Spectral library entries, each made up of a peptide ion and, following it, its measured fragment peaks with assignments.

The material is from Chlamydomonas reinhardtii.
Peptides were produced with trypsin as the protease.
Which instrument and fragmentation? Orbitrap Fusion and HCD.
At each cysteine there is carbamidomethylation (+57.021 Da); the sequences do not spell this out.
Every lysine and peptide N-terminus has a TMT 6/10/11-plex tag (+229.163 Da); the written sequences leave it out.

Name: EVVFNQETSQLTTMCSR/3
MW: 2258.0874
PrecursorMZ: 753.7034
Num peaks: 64
101.071 9 Imm-Q
120.081 20 Imm-F
173.469 14
175.119 7 y1
216.098 8 int. SQ
230.171 4 cleaved tag
243.110 7 int. NQ
258.110 4 int. QE
262.119 12 int. FN
262.152 6 y2
299.135 4 int. TSQ-H2O
317.145 4 int. TSQ
352.711 4
355.125 4
359.213 6 b1
372.156 4
373.153 9
390.178 5 int. FNQ
405.156 5 y3-NH3
409.738 4
418.247 9
422.184 15 y3
458.282 24 b2
473.764 13
529.353 5 a3
529.773 7
538.288 10
553.222 19 y4
557.351 97 b3
571.291 4
580.300 8
588.808 5
600.818 4
614.314 5
623.326 9
623.816 4
654.271 33 y5
678.345 4
678.843 4
704.418 63 b4
719.303 5
731.917 24
755.318 100 y6
818.464 46 b5
835.486 6
868.403 62 y7
946.521 26 b6
979.438 7 y8-NH3
996.461 26 y8
1065.489 4 y9-H2O
1066.473 9 y9-NH3
1075.565 26 b7
1083.494 38 y9
1167.521 6 y10-NH3
1176.628 9
1177.612 4
1184.543 35 y10
1245.626 5 b9-H2O
1246.613 4 b9-NH3
1263.638 6 b9
1295.578 3 y11-H2O
1296.549 4 y11-NH3
1313.576 11 y11
1931.088 5
P(correct): 99%